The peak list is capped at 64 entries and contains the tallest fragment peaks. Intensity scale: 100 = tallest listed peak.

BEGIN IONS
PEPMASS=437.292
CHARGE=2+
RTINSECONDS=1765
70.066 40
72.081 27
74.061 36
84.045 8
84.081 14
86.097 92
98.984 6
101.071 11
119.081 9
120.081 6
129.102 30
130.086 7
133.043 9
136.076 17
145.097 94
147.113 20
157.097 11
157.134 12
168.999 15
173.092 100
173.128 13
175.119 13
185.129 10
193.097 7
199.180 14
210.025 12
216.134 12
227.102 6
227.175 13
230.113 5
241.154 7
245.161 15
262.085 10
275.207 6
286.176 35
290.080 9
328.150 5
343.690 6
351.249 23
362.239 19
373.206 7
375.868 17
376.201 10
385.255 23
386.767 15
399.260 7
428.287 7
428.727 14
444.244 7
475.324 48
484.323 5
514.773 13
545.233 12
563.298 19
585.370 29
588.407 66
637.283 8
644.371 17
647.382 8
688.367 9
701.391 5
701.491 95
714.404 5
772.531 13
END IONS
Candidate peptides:
1. TALLLSKK	very high, 99%
Chemical formula: C40H76N10O11 | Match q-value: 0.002 | Protein: Transcription intermediary factor 1-beta (TRIM28, Q13263) | Location: 359-366 | Observed mass: 872.569 Da | Peptide ends: one end was not made by the enzyme
Ion assignments:
  147.113 y1 +K
  275.207 y2 +K
  362.239 y3 +S
  475.324 y4 +L
  588.407 y5 +L
  701.491 y6 +L
  351.249 y6++
  772.531 y7 +A
  386.767 y7++
  173.092 b2 +TA
  286.176 b3 +L
  399.260 b4 +L
  129.102 y1-H2O
  130.086 y1-NH3
  74.061 a1
  145.097 a2
  428.287 precursor-H2O++
  157.134 int AL-CO
  185.129 int AL
  199.180 int LL-CO
  216.134 int SK
  227.175 int LL
  84.081 Imm-K-NH3
  86.097 Imm-L/I

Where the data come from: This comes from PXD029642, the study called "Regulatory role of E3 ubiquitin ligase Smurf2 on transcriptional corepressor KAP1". The biological material was derived from Homo sapiens. Experimental condition: strain: HEK293T; material: cells; genotype: FLAG-KAP1 overexpression. Enzymatic digestion was performed using trypsin. Instrument used: Q Exactive. Fragmentation used: HCD.